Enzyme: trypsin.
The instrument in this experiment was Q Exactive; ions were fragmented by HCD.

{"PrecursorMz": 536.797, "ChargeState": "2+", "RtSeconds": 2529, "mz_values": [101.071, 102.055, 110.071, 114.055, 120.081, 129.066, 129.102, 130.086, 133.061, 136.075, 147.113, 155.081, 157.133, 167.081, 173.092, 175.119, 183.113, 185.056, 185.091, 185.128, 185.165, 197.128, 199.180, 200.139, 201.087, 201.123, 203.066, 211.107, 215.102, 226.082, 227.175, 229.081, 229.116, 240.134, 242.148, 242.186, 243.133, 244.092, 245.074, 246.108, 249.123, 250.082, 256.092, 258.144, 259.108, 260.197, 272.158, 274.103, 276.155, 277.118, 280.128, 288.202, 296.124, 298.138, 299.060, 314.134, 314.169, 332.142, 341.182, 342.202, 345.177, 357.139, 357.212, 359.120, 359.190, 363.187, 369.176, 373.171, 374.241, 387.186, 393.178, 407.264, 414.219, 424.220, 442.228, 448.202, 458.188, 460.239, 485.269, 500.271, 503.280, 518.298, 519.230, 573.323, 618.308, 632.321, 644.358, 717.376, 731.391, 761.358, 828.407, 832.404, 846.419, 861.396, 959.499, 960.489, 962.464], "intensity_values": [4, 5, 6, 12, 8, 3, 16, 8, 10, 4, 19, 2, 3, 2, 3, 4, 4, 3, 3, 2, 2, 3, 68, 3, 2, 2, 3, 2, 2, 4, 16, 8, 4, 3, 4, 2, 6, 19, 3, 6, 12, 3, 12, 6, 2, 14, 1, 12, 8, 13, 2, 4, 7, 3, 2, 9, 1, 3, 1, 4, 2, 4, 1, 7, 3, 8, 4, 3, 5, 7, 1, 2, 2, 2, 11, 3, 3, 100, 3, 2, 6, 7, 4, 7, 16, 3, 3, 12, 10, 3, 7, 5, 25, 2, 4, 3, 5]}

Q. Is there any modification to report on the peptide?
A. No modifications to list.

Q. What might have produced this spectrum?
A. {"LLDSAIPSEK": "99%"}

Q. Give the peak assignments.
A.
460.239: y4
199.180: a2
846.419: y8
147.113: y1
129.102: y1-18
227.175: b2
256.092: int DSA-18
274.103: int DSA
442.228: y4-18
731.391: y7
314.134: int PSE
363.187: y3
276.155: y2
130.086: y1-17
573.323: y5
828.407: y8-18
387.186: int LDSA
296.124: int PSE-18
258.144: y2-18
102.055: Imm-E
959.499: y9
342.202: b3
229.116: int LD
644.358: y6
157.133: int AI-28
185.056: int DS-18
185.091: int PS
203.066: int DS
185.128: int AI
167.081: int PS-18
201.123: int LD-28
500.271: b5
345.177: y3-18
272.158: int SAI
314.169: y6-17^2

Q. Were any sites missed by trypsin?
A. None present.